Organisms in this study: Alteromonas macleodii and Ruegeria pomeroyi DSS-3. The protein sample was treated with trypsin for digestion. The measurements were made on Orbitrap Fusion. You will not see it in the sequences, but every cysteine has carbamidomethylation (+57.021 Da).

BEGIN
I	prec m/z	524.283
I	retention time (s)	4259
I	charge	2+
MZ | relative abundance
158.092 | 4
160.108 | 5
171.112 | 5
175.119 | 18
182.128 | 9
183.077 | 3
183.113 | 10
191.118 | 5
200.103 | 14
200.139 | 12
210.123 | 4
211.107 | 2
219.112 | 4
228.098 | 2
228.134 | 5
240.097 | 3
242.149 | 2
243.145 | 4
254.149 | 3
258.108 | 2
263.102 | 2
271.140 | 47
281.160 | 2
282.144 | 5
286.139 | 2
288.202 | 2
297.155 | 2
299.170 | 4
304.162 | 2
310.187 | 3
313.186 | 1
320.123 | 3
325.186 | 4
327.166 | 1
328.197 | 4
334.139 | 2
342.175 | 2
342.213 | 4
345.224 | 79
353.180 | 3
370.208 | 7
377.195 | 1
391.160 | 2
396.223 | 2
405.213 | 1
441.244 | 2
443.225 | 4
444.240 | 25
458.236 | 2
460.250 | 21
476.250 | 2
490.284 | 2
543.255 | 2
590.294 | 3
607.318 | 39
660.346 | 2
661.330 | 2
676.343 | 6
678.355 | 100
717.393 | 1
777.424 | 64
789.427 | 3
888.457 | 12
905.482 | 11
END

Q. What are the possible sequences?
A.
* AAQVAFDGIR | 0.99

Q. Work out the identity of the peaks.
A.
158.092 y1-NH3
171.112 internal-VA
175.119 y1
191.118 internal-AF-CO
200.103 internal-AQ
200.139 internal-QV-CO
219.112 internal-AF
228.134 internal-QV
243.145 a3
263.102 internal-FD
271.140 b3
286.139 internal-DGI
288.202 y2
299.170 internal-AQV
304.162 y5^2
320.123 internal-FDG
328.197 y3-NH3
334.139 internal-AFD
342.213 a4
345.224 y3
353.180 b4-NH3
370.208 b4
391.160 internal-AFDG
441.244 b5
443.225 y4-NH3
444.240 y8-H2O^2
460.250 y4
590.294 y5-NH3
607.318 y5
660.346 y6-H2O
661.330 y6-NH3
678.355 y6
777.424 y7
888.457 y8-NH3
905.482 y8

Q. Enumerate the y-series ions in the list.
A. y1, y2, y3, y4, y5, y6, y7 and y8.

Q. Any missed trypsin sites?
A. None present.